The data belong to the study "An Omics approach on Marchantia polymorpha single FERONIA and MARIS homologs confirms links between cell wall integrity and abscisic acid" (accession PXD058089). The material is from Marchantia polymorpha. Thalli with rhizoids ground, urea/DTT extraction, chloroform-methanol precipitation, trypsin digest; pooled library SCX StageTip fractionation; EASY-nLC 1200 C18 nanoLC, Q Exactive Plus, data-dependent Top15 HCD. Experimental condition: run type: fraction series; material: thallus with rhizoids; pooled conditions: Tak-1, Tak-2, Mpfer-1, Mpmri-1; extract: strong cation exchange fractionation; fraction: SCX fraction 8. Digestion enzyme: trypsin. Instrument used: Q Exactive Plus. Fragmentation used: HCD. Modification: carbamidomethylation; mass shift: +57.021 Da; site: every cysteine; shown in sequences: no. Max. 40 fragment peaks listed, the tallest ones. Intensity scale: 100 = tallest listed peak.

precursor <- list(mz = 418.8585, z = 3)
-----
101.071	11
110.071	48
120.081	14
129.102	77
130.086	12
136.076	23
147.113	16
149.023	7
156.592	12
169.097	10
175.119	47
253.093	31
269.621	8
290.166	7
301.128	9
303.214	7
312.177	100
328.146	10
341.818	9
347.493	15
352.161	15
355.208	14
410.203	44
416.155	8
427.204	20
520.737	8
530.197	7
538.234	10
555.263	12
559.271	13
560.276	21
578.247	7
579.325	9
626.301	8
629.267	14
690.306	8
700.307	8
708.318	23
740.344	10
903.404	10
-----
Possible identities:
1. VDHYNAQDHR - firm
Theoretical neutral mass: 1253.5537 Da
Error: -0.1 ppm
Share of listed intensity explained: 59%
Bonds covered: 9 of 9
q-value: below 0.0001
Source protein: Serine protease EDA2 (AXG93_685s1100, A0A176WHN4)
Location: 82-91
Taxon: Marchantia polymorpha
Residues the ladder does not order: none
Assigned peaks: 312.177 = y2, 110.071 = immonium H, 175.119 = y1, 253.093 = internal-DH, 136.076 = immonium Y, 427.204 = y3, 347.493 = y8^3, 352.161 = b3, 629.267 = b5, 156.592 = y2^2, 555.263 = y4, 101.071 = immonium Q, 538.234 = y4-NH3, 740.344 = y6, 903.404 = y7, 301.128 = internal-HY, 269.621 = y4-NH3^2, 626.301 = y5, 520.737 = y8^2, 416.155 = internal-DHY, 700.307 = b6, 578.247 = y9^2, 530.197 = internal-DHYN